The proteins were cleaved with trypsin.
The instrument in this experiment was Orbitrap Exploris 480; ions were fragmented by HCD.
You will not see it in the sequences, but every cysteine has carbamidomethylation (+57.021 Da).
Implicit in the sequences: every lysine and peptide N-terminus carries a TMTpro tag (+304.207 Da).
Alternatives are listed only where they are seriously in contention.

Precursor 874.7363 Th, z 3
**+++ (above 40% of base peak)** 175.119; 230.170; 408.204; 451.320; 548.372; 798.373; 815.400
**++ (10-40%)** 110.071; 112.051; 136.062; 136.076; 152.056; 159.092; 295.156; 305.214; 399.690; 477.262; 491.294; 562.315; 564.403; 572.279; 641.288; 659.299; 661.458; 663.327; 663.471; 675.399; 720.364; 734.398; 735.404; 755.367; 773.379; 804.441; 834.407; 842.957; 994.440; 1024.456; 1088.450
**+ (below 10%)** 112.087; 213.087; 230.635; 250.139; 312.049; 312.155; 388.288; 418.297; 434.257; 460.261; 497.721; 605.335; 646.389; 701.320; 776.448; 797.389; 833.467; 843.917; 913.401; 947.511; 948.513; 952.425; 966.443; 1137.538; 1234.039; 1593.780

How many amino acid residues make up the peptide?
18 residues in total.

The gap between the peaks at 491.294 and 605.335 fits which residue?
The difference is 114.041, which corresponds to asparagine (N), residue mass 114.043.

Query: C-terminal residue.
R (arginine).

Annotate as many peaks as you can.
112.09  imm(R-NH3)
159.09  imm(W)
175.12  y1+
230.64  y3++
295.16  y4++
305.21  tag ion
399.69  y6-NH3++
408.20  y6++
460.26  y3+
491.29  b1+
572.28  y4-NH3+
605.34  b2+
641.29  internal PEERE
701.32  y5-NH3+
720.36  b3+
797.39  y6-H2O+
798.37  y6-NH3+
815.40  y6+
834.41  b4+
913.40  y7-NH3+
966.44  a5+
994.44  b5+

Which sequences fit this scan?
WNDNCPSWNTIDPEERER, very strong

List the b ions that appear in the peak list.
b1, b2, b3, b4 and b5.

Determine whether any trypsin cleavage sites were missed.
The count is 1, after R16.